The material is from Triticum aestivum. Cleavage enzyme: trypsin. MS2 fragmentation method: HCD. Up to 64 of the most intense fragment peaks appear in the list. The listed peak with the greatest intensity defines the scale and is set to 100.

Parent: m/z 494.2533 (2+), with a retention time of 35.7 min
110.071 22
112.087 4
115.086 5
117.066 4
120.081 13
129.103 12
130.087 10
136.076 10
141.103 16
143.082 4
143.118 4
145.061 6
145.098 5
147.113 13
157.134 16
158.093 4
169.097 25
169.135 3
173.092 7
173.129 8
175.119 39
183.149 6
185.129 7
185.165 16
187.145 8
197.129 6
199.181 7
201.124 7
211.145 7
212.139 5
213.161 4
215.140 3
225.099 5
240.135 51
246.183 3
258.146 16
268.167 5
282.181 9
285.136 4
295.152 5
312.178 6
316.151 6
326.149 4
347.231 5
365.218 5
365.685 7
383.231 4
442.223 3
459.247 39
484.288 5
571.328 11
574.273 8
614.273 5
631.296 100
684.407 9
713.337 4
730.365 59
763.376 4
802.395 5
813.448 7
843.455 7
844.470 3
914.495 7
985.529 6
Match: GSLVGDFHR
ID confidence: 99%
Close rivals: none
Precursor mass error: -1.3 ppm | Bond coverage: 7 of 8 | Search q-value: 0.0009 | Neutral mass: 986.492 Da
Peak identities:
175.12: y1 +R
312.18: y2 +H
459.25: y3 +F
574.27: y4 +D
631.30: y5 +G
316.15: y5(2+)
730.37: y6 +V
365.69: y6(2+)
843.46: y7 +L
145.06: b2 +GS
258.15: b3 +L
158.09: y1-NH3
295.15: y2-NH3
442.22: y3-NH3
614.27: y5-NH3
713.34: y6-NH3
240.14: b3-H2O
117.07: a2
173.13: int SL-CO
185.17: int LV-CO
201.12: int SL
213.16: int LV
285.14: int FH
110.07: Imm-H
112.09: Imm-R-NH3
120.08: Imm-F